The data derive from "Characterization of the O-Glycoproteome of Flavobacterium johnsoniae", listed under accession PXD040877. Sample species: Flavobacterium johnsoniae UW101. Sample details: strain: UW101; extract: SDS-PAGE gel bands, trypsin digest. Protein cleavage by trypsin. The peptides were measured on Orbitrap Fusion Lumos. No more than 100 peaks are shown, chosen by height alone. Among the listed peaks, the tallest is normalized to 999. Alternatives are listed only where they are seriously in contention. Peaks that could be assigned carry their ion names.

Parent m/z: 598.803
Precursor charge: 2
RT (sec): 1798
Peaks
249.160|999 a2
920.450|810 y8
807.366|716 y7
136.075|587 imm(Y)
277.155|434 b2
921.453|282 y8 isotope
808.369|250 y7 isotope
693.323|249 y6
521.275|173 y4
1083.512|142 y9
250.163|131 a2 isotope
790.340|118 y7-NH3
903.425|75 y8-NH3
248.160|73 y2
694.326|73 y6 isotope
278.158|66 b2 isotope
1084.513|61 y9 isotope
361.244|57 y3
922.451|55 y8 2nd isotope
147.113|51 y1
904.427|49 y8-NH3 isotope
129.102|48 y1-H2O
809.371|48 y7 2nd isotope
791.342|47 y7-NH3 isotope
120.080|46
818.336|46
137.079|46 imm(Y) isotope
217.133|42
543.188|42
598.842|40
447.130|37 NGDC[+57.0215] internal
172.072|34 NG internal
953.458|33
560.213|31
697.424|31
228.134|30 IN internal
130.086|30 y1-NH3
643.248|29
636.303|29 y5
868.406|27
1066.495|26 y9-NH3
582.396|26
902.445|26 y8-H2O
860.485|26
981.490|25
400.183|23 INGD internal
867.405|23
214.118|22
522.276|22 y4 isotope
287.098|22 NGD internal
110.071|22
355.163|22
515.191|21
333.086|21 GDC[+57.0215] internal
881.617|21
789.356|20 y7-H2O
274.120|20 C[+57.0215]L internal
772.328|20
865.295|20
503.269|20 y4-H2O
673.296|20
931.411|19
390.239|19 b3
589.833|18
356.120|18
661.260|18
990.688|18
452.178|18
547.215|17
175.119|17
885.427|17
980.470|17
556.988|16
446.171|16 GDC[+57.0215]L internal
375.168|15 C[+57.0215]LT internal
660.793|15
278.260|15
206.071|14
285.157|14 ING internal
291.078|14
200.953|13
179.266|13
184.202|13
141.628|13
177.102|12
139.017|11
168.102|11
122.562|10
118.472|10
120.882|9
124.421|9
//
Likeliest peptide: LYINGDC[+57.0215]LTK
Match confidence: secure
Mods: carbamidomethylation on C7
Molecular formula: C52H85N13O17S
Intensity explained: 86%
Bonds covered: 9 of 9
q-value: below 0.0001
Precursor neutral mass: 1195.591 Da